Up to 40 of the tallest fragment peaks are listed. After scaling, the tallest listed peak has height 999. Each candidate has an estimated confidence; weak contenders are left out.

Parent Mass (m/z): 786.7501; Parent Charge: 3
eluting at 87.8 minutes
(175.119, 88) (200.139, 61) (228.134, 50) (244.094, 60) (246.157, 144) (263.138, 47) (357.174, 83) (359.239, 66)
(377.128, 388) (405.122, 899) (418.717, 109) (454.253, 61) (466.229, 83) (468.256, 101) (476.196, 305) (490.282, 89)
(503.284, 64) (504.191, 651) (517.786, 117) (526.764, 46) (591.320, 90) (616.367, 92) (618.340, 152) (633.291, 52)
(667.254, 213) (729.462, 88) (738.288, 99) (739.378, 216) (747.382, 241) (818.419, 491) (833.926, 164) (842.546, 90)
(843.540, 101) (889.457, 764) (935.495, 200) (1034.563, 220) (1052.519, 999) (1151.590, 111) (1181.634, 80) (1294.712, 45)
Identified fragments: y4 = 466.229, b7 = 739.378, b8++ = 418.717, b9 = 935.495, b9++ = 468.256, b10 = 1034.563, b10++ = 517.786, b11 = 1181.634, b11++ = 591.320, b12 = 1294.712, b15++ = 833.926, y2-H2O = 228.134, b8-H2O = 818.419
Top hit: AAIRDPDPVVFLENELLYGVQ [good, 90%]
Explained intensity: 25%; Bond coverage: 8 of 20; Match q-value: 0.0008; Source protein: Pyruvate dehydrogenase E1 component subunit beta (PSYICH_LOCUS291, A0A9P0CI83); Location: 189-209; Species: Psylliodes chrysocephalus

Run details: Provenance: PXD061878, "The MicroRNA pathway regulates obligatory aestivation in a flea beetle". Organism of origin: Psylliodes chrysocephalus. Sample conditions: material: whole body, adult females (pool of 4). Cleavage enzyme: trypsin. Instrument = Q Exactive; fragmentation = HCD.